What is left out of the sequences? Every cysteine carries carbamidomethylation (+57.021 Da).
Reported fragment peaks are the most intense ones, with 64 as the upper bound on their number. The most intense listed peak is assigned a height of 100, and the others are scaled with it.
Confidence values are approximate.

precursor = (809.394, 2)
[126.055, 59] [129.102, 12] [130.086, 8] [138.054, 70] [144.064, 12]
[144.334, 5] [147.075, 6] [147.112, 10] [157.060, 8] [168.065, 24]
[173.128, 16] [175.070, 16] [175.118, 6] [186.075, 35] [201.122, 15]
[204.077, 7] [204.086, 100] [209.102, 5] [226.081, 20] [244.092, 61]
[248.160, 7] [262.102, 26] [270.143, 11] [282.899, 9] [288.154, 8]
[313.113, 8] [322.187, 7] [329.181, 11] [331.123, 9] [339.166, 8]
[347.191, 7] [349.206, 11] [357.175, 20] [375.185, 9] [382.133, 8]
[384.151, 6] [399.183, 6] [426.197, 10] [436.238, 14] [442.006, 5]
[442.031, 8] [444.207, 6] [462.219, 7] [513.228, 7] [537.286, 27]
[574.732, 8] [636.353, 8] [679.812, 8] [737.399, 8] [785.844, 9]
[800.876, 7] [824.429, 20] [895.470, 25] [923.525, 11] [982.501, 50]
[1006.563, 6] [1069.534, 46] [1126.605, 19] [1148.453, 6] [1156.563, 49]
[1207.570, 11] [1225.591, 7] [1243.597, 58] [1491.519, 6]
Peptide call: SSSLSSSSASTVTSTTK
Assignment confidence: very strong
Not ruled out: none found
Mods: none
Elemental formula: C63H112N18O31
Cleavages seen: 15 of 16
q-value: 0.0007
Species: Sparus aurata
Peptide ends: one end was not made by the enzyme
Ions assigned:
b3-H2O: 244.092
y13: 1243.597
y10: 982.501
y12: 1156.563
y11: 1069.534
y5: 537.286
b3: 262.102
y9: 895.470
y8: 824.429
b4-H2O: 357.175
internal-SL-CO: 173.128
b2: 175.070
internal-SL: 201.122
y4: 436.238
y1-H2O: 129.102
internal-SSL-H2O: 270.143
y3: 349.206
y1: 147.112
b4: 375.185
b2-H2O: 157.060
y7: 737.399
y6: 636.353
y1-NH3: 130.086
internal-SSL: 288.154
b5: 462.219
a4: 347.191
y2: 248.160
precursor-NH3^2: 800.876
y13-H2O: 1225.591
b5-H2O: 444.207
a2: 147.075

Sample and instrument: Organism of origin: Sparus aurata. The sample: material: skin mucus; treatment: hypoxia. The proteins were cleaved with trypsin. Recorded on Q Exactive.